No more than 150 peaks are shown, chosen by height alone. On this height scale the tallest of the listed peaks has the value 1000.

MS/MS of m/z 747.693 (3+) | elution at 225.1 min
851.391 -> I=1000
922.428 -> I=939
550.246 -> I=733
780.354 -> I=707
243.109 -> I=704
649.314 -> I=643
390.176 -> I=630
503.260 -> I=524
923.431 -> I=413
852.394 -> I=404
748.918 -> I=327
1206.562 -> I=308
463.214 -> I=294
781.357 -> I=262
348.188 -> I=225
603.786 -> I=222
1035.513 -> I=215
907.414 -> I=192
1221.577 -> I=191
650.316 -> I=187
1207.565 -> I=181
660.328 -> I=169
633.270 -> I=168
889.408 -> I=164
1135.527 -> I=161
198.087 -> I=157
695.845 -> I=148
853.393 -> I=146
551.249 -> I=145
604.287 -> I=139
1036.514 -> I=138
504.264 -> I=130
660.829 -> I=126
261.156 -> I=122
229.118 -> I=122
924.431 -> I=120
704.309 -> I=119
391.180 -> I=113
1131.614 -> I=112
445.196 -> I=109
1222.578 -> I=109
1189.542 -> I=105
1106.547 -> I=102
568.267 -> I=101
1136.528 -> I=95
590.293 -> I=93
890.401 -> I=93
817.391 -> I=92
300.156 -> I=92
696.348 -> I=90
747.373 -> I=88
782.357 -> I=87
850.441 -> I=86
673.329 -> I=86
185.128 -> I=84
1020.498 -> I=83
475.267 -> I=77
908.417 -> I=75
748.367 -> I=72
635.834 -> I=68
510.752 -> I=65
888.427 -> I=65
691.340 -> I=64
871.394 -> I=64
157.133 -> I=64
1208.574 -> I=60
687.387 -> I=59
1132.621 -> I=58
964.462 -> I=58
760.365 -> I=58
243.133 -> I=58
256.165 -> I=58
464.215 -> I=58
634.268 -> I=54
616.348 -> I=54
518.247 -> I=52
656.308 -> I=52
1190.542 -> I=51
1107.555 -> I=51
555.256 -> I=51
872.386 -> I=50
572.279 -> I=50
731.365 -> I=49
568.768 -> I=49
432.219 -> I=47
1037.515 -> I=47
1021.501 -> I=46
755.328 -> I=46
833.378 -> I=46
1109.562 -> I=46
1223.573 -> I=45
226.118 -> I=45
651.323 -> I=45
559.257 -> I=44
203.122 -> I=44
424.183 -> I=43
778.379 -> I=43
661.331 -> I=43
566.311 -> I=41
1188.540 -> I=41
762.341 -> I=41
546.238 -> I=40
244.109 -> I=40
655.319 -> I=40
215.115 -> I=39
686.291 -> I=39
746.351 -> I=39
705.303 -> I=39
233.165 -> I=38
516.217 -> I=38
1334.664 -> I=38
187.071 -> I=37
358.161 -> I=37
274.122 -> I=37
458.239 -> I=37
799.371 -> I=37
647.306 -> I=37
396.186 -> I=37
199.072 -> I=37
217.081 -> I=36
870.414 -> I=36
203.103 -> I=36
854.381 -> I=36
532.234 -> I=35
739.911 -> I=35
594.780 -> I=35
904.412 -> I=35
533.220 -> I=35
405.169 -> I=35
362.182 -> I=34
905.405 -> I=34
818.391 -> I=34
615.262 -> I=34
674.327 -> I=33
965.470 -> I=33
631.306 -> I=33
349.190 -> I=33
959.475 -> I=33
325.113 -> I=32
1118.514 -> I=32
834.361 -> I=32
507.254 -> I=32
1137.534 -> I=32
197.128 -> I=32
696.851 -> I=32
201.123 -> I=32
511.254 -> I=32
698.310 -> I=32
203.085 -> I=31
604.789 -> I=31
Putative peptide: (cam)-GQFISTSEIDALAAMVSDSNK (0.60)
Precursor neutral mass: 2240.057 Da
Fragment ions:
int(AL-CO): 157.133
int(AL): 185.128
int(DA): 187.071
int(SE-H2O): 199.072
int(IS): 201.123
int(AM): 203.085
a2: 215.115
int(SE): 217.081
int(ID): 229.118
b2: 243.109
int(EI): 243.133
b2 isotope: 244.109
int(ALA): 256.165
y2: 261.156
int(AAM): 274.122
int(IDA): 300.156
y3: 348.188
y3 isotope: 349.190
int(EID): 358.161
a3: 362.182
b3: 390.176
b3 isotope: 391.180
int(SEID): 445.196
y4: 463.214
y4 isotope: 464.215
a4: 475.267
b4: 503.260
b4 isotope: 504.264
y5-H2O: 532.234
y5-NH3: 533.220
y5: 550.246
y5 isotope: 551.249
b5-H2O: 572.279
b5: 590.293
y6-H2O: 631.306
y6: 649.314
y6 isotope: 650.316
y6 2nd isotope: 651.323
b6-H2O: 673.329
b6-H2O isotope: 674.327
b6: 691.340
b7-H2O: 760.365
y7-H2O: 762.341
b7: 778.379
y7: 780.354
y7 isotope: 781.357
y7 2nd isotope: 782.357
y16-H2O^2+: 817.391
y8-H2O: 833.378
y8-NH3: 834.361
y8: 851.391
y8 isotope: 852.394
y8 2nd isotope: 853.393
b8-H2O: 889.408
y9-H2O: 904.412
b8: 907.414
b8 isotope: 908.417
y9: 922.428
y9 isotope: 923.431
y9 2nd isotope: 924.431
b9: 1020.498
b9 isotope: 1021.501
y10: 1035.513
y10 isotope: 1036.514
y10 2nd isotope: 1037.515
y11: 1106.547
y11 isotope: 1107.555
b10: 1135.527
b10 isotope: 1136.528
b10 2nd isotope: 1137.534
b11-NH3: 1189.542
b11-NH3 isotope: 1190.542
b11: 1206.562
b11 isotope: 1207.565
b11 2nd isotope: 1208.574
y12: 1221.577
y12 isotope: 1222.578
y12 2nd isotope: 1223.573
y13: 1334.664

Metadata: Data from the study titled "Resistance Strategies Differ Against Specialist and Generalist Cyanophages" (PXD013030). Recorded for this sample: organism: Synechococcus; treatment: cyanophage infection. enzyme=trypsin. MS instrument: Q Exactive | fragmentation: HCD.